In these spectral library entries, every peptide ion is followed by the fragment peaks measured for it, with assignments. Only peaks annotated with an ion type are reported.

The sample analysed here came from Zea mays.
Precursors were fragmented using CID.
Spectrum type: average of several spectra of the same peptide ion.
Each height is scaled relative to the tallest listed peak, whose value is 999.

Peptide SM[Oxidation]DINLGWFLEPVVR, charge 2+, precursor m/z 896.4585
235.070 84 b2
350.095 348 b3
435.182 343 a4
463.177 359 b4
470.300 999 y4
549.223 67 a5
559.210 80 b5-H2O
560.194 195 b5-NH3
577.220 391 b5
599.341 600 y5
626.305 112 b6-CH4SO
662.308 232 a6
672.291 161 b6-H2O
673.278 234 b6-NH3
683.326 49 b7-CH4SO
690.301 888 b6
712.424 558 y6
719.325 56 a7
729.312 80 b7-H2O
730.300 170 b7-NH3
747.322 253 b7
859.491 962 y7
864.447 105 precursor-CH4SO++
887.441 143 precursor-H2O++
887.939 236 precursor-NH3++
905.407 112 a8
915.389 79 b8-H2O
916.378 192 b8-NH3
933.400 299 b8
1045.569 391 y8
1063.445 80 b9-NH3
1080.470 149 b9
1102.590 912 y9
1193.548 95 b10
1215.673 206 y10
1305.570 41 b11-NH3
1322.593 96 b11
1329.718 282 y11
Probability correct: 0.99

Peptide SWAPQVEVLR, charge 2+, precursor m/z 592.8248
226.113 12 int PQ
246.119 112 a2
274.113 148 b2
288.197 13 y2
325.185 13 int PQV
345.151 78 b3
372.220 22 y6++
387.266 36 y3
412.228 52 y7-NH3++
420.743 327 y7++
447.750 15 y8-NH3++
454.219 27 int PQVE
456.263 96 y8++
516.304 90 y4
553.287 15 int PQVEV
615.372 209 y5
726.401 53 y6-NH3
743.431 210 y6
823.457 38 y7-NH3
840.482 999 y7
911.516 392 y8
Probability correct: 0.99

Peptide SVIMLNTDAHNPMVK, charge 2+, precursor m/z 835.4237
228.169 96 y2-H2O
246.173 211 y2
300.185 949 b3
359.167 87 int MLN
403.227 92 a4
413.217 203 b4-H2O
431.223 999 b4
474.268 761 y4
516.314 247 a5
526.302 97 b5-H2O
544.309 476 b5
554.762 175 y10-H2O++
563.757 153 y10++
588.310 622 y5
598.776 87 b11++
611.302 106 y11-H2O++
620.303 435 y11++
658.352 198 b6
685.827 490 y12++
686.323 730 y12++ isotope
725.368 391 y6
733.844 170 y13-NH3++
742.363 774 y13++
759.393 131 b7
796.399 442 y7
826.414 113 precursor-H2O++
826.913 329 precursor-NH3++
911.438 274 y8
1012.475 610 y9
1108.508 110 y10-H2O
1109.498 179 y10-NH3
1126.514 775 y10
1239.591 419 y11
1370.630 268 y12
1483.719 93 y13
Probability correct: 0.99

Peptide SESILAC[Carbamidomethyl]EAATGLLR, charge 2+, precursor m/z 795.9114
286.094 196 b3-H2O
304.104 197 b3
389.192 143 a4
399.180 542 b4-H2O
417.190 346 b4
458.299 279 y4
502.285 96 a5
512.265 247 b5-H2O
530.274 342 b5
559.349 193 y5
583.298 223 b6-H2O
587.808 144 y11++
601.311 179 b6
630.383 179 y6
701.421 426 y7
733.349 115 a7
743.326 98 b7-H2O
761.337 108 b7
786.892 158 precursor-H2O++
787.389 279 precursor-NH3++
787.880 125 precursor-NH3++ isotope
830.461 342 y8
890.375 101 b8
961.420 83 b9
990.490 999 y9
1014.432 52 b10-H2O
1032.455 112 b10
1061.522 898 y10
1174.614 381 y11
Probability correct: 0.99